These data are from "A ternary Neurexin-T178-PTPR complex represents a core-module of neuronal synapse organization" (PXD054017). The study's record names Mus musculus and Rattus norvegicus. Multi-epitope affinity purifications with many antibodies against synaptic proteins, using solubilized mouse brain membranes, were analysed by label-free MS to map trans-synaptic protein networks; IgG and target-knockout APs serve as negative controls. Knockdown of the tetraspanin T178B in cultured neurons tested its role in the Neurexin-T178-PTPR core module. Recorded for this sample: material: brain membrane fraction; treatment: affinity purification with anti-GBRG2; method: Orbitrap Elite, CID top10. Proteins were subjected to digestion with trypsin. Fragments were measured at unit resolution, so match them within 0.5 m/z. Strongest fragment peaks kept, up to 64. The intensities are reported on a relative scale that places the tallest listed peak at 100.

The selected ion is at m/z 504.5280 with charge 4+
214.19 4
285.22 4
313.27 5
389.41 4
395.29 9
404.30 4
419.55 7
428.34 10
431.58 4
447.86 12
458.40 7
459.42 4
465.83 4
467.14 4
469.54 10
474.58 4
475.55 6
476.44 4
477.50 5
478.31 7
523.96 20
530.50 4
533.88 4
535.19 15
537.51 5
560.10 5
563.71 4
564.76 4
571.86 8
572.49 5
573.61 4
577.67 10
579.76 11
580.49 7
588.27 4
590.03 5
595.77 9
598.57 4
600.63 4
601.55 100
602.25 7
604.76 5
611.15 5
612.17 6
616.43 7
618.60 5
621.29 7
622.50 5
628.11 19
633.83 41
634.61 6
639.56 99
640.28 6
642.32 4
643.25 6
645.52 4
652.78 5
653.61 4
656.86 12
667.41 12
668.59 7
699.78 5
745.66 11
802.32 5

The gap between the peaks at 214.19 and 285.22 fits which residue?
The observed gap, 71.03, agrees with the residue mass of alanine (A), 71.04.

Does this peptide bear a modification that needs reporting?
No, none.

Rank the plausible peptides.
VNAQIGKEEPSFVNINKK
Conf.: 99%

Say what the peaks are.
b2 (214.19) | b3 (285.22) | b4-H2O (395.29) | y9(2+) (523.96) | y14(3+) (535.19) | b11(2+) or y15(3+) (577.67) | y16(3+) (601.55) | y5 (616.43) | y17(3+) (639.56) | y13(2+) (745.66)